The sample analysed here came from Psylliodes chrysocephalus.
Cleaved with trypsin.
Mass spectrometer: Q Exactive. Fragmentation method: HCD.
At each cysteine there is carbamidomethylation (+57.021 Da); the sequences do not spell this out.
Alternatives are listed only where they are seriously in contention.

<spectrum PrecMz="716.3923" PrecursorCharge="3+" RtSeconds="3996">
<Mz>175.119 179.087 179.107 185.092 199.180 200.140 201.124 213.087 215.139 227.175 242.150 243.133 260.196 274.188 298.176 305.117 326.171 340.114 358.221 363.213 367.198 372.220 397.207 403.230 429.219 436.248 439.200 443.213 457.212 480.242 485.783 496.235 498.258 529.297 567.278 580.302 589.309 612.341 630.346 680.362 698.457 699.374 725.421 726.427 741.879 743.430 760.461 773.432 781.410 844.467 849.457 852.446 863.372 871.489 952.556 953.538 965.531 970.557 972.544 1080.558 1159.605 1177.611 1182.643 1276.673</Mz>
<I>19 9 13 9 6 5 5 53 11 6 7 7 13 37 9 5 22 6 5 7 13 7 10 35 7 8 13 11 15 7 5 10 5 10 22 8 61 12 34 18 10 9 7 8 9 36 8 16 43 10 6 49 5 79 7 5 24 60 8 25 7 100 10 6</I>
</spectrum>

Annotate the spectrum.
[(367.198, "y(3) +GYK"), (567.278, "y(5) +AE"), (680.362, "y(6) +L"), (781.410, "y(7) +T"), (852.446, "y(8) +A"), (965.531, "y(9) +I"), (1080.558, "y(10) +D"), (1177.611, "y(11) +P"), (589.309, "y(11)^2"), (1276.673, "y(12) +V"), (200.140, "b(2) +KA"), (529.297, "b(5) +LTD"), (630.346, "b(6) +T"), (743.430, "b(7) +L"), (372.220, "b(7)^2"), (871.489, "b(8) +Q"), (436.248, "b(8)^2"), (970.557, "b(9) +V"), (485.783, "b(9)^2"), (1182.643, "b(11) +PD"), (1159.605, "y(11)-H2O"), (580.302, "y(11)-H2O^2"), (612.341, "b(6)-H2O"), (725.421, "b(7)-H2O"), (363.213, "b(7)-H2O^2"), (952.556, "b(9)-H2O"), (953.538, "b(9)-NH3"), (185.092, "int PD-CO"), (213.087, "int PD"), (215.139, "int LT"), (242.150, "int LQ"), (326.171, "int PDI"), (397.207, "int PDIA"), (498.258, "int PDIAT")]

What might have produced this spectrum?
KALTDTLQVPDIATLAEGYK
P(correct): 99%

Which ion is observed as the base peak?
The annotation at m/z 1177.611 is y(11), which stands for the last 11 residues (PDIATLAEGYK), charge 1+.

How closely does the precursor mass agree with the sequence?
That is an error of +1.4 ppm, since the calculated m/z is 716.3913.